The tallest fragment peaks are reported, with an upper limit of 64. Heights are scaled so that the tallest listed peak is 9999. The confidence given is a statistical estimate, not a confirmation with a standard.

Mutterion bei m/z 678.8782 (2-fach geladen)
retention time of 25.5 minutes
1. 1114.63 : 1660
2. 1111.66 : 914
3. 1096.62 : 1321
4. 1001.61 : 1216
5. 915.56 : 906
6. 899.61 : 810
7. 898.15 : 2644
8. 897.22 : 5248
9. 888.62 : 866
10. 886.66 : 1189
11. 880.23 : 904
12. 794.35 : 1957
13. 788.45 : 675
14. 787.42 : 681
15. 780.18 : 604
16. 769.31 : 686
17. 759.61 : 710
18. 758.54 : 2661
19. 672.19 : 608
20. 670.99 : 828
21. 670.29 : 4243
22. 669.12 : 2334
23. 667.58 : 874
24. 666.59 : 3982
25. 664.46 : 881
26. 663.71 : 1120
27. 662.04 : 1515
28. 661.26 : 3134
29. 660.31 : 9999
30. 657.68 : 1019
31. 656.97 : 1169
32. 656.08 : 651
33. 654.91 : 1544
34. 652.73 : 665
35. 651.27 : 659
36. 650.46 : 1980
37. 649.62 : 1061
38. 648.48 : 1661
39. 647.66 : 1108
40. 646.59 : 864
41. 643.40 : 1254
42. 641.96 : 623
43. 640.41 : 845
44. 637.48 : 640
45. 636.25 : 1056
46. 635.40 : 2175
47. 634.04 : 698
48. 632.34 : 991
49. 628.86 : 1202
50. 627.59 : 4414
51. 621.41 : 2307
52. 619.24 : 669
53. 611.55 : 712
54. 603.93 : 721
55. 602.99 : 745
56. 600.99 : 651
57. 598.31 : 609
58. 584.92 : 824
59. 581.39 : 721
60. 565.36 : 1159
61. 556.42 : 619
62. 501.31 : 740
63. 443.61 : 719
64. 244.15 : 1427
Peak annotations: 787.42 is y7 | 915.56 is y8 +Q | 621.41 is y11++ +LNV | 1111.66 is b10 | 670.29 is precursor-H2O++
Rank 1: DLNVQNLGKEVK (90%)
Mods: none | Intensity explained: 10% | Cleavages seen: 4 of 11 | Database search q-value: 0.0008 | Residues the ladder does not order: L2-V4, N6-E10, V11-K12

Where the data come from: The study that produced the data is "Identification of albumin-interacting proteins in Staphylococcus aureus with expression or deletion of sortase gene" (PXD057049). The analysed material came from Staphylococcus aureus. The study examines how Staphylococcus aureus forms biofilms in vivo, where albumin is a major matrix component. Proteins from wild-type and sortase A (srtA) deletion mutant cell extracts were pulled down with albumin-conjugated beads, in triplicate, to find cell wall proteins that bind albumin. Sample details: genotype: srtA deletion; treatment: albumin bait; extract: albumin pull-down. Proteolysis: trypsin. Acquired on LTQ Orbitrap Elite with CID. The fragment scans are low resolution (about ±0.5 m/z).